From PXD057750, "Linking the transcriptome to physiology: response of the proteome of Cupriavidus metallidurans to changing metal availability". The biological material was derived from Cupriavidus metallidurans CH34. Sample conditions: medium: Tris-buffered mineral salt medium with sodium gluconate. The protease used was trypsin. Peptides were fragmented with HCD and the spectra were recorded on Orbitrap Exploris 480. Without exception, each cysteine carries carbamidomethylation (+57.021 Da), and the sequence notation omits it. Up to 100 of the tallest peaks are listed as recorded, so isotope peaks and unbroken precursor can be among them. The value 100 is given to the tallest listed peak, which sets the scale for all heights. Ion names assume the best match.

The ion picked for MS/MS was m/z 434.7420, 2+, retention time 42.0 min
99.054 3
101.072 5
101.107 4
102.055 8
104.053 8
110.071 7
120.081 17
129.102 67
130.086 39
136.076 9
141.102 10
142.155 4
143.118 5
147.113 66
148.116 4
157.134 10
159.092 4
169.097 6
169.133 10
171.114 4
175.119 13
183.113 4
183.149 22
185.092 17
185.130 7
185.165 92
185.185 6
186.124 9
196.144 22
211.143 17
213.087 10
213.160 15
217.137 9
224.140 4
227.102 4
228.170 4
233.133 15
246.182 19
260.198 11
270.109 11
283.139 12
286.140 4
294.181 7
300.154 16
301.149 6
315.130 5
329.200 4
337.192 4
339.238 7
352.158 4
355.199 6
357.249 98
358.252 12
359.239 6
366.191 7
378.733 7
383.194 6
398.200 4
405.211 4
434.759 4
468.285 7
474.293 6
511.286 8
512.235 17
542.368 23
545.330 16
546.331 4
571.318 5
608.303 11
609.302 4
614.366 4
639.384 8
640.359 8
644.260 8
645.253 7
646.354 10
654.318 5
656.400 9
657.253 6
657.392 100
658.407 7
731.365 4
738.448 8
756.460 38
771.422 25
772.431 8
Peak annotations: 147.113 is y1 | 260.198 is y2 | 357.249 is y3 | 656.400 is y6 | 771.422 is y7 | 213.087 is b2 | 270.109 is b3 | 383.194 is b4 | 512.235 is b5 | 129.102 is y1-H2O | 130.086 is y1-NH3 | 339.238 is y3-H2O | 468.285 is y4-H2O | 185.092 is a2 | 355.199 is a4 | 286.140 is internal DGL | 300.154 is internal GLE | 101.107 is K immonium | 102.055 is E immonium | 148.116 is y1 iso1 | 358.252 is y3 iso1 | 772.431 is y7 iso1
Plausible peptides:
* PDGLEPLK (99%)
Mods: none
Elemental formula: C39H65N9O13
Monoisotopic mass: 867.4702 Da
Intensity explained: 38%
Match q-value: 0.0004
Precursor neutral mass: 867.469 Da
Order not shown by the fragments: none